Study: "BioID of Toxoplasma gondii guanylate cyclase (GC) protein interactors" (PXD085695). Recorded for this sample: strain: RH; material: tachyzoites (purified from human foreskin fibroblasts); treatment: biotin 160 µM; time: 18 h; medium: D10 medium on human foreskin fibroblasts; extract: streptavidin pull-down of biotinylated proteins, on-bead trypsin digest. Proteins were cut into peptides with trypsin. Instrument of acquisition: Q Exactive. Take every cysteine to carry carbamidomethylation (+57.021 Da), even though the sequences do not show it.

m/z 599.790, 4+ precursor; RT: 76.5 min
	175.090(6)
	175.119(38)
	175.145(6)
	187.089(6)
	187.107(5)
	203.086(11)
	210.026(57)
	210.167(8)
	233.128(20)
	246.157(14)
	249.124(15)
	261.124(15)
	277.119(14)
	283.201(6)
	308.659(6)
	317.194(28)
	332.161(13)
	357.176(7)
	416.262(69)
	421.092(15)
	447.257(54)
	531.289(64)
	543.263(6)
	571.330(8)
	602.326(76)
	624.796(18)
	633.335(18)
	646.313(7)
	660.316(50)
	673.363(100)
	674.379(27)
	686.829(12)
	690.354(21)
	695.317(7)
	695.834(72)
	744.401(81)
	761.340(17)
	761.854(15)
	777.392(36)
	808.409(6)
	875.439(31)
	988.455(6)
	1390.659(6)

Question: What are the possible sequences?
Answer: VKADRDESSPYAAMMAAADVAAR
Est. probability: 99%

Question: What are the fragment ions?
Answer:
175.119: y1
246.157: y2
317.194: y3
416.262: y4
531.289: y5
602.326: y6
673.363: y7
744.401: y8
875.439: y9
543.263: b10++
624.796: b11++
660.316: b12++
1390.659: b13
695.834: b13++
686.829: b13-H2O++
175.090: int AM-CO
203.086: int AM
233.128: int PY-CO
261.124: int PY
332.161: int PYA
357.176: int AADV

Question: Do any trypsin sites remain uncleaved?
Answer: After K2 and R5; 2 in total.

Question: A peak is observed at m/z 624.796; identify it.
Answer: The signal at m/z 624.796 corresponds to b11++, namely the first 11 residues (VKADRDESSPY), charge 2+.